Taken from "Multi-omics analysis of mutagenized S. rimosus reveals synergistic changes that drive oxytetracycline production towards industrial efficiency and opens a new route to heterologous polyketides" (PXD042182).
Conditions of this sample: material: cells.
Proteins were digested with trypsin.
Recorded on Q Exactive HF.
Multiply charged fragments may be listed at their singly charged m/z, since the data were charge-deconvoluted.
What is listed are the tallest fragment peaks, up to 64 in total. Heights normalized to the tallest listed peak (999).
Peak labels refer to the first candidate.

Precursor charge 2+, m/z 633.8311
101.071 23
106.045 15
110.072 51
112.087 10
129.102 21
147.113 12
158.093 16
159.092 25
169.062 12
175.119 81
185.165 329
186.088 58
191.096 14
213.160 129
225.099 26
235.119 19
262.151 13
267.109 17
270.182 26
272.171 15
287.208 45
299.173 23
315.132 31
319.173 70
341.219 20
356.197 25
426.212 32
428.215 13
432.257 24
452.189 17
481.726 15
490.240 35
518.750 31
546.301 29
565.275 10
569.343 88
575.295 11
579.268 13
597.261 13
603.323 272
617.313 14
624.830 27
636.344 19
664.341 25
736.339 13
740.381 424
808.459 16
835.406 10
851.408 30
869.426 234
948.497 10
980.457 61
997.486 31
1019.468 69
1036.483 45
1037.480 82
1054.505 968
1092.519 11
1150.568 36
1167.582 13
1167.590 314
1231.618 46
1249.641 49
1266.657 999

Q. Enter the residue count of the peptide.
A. 12 residues.

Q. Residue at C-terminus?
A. It is arginine (R).

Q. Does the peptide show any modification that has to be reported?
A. No, none to report.

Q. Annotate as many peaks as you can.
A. 175.12 y1 +R | 262.15 y2 +S | 319.17 y3 +G | 432.26 y4 +I | 546.30 y5 +N | 603.32 y6 +G | 740.38 y7 +H | 869.43 y8 +E | 997.49 y9 +Q | 1054.51 y10 +G | 1167.59 y11 +I | 213.16 b2 +VI | 270.18 b3 +G | 664.34 b6 +QEH | 835.41 b8 +GN | 948.50 b9 +I | 158.09 y1-NH3 | 851.41 y8-H2O | 426.21 y8-H2O²⁺ | 980.46 y9-NH3 | 490.24 y9-H2O²⁺ | 1037.48 y10-NH3 | 518.75 y10-H2O²⁺ | 1150.57 y11-NH3 | 575.30 y11-H2O²⁺ | 185.17 a2 | 636.34 a6 | 624.83 prec-H2O²⁺ | 1266.66 prec | 186.09 internal GQ | 267.11 internal EH | 299.17 internal IGQ | 315.13 internal GQE | 428.22 internal IGQE | 452.19 internal GQEH | 101.07 Imm-Q | 110.07 Imm-H | 112.09 Imm-R-NH3

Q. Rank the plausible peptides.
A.
  VIGQEHGNIGSR (confidence 0.99)

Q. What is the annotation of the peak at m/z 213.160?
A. The signal at m/z 213.160 is annotated b2: the first 2 residues (VI), charge 1+.